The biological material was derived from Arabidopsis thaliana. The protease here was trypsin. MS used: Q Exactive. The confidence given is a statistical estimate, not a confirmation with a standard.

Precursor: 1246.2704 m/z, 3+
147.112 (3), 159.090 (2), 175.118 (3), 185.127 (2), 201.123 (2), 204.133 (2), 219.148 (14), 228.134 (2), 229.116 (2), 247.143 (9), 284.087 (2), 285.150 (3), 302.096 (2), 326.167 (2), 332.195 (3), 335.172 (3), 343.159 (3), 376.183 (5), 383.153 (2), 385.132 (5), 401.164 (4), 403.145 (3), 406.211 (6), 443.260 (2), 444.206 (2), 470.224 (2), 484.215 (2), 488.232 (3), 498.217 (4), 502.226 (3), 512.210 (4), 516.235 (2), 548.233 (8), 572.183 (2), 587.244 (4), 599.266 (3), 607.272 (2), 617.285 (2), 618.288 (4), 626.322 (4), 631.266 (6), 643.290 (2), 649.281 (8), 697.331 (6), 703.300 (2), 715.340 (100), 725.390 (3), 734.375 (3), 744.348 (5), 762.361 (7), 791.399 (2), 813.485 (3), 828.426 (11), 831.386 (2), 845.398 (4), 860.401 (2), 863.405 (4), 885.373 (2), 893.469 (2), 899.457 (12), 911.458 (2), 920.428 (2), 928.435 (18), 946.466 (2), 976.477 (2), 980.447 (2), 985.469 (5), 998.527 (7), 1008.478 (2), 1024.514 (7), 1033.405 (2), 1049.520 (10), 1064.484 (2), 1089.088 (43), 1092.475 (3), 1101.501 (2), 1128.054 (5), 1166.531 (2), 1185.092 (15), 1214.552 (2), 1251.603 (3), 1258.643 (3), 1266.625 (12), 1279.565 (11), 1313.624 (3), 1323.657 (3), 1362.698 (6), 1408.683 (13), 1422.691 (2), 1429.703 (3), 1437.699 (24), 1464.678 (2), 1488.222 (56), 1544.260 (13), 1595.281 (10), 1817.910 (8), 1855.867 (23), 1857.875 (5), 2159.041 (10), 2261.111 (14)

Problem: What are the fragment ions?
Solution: y1 147.112; internal-AL 185.127; internal-TV 201.123; y2 204.133; a2 219.148; internal-VE 229.116; b2 247.143; internal-EGD-18 284.087; internal-EGD 302.096; y3 335.172; internal-GGDL 343.159; b3 376.183; internal-VEGD 401.164; internal-EGDT 403.145; y4 406.211; internal-PPDAM 512.210; b5 548.233; y6 618.288; b6-18 631.266; b6 649.281; y7-18 697.331; y7 715.340; b7-18 744.348; b7 762.361; y8 828.426; b8-18 845.398; b8 863.405; y9 899.457; y17^2+ 911.458; b9 920.428; y10 998.527; y19^2+ 1049.520; a11 1064.484; b11 1092.475; y22^2+ 1185.092; y23^2+ 1266.625; y13 1362.698; y27^2+ 1437.699; y28^2+ 1488.222; y30^2+ 1595.281

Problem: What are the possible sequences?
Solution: FVEGDTITGGDLYATVFENTLMNHLVALPPDAMGK (90%)

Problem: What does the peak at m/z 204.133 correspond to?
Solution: The peak at m/z 204.133 is assigned to y2, which represents the last 2 residues (GK), charge 1+.

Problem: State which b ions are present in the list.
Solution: b2, b3, b5, b6, b7, b8, b9 and b11.

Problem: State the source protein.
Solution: V-type proton ATPase catalytic subunit A (VHA-A, O23654), residues 143 to 177.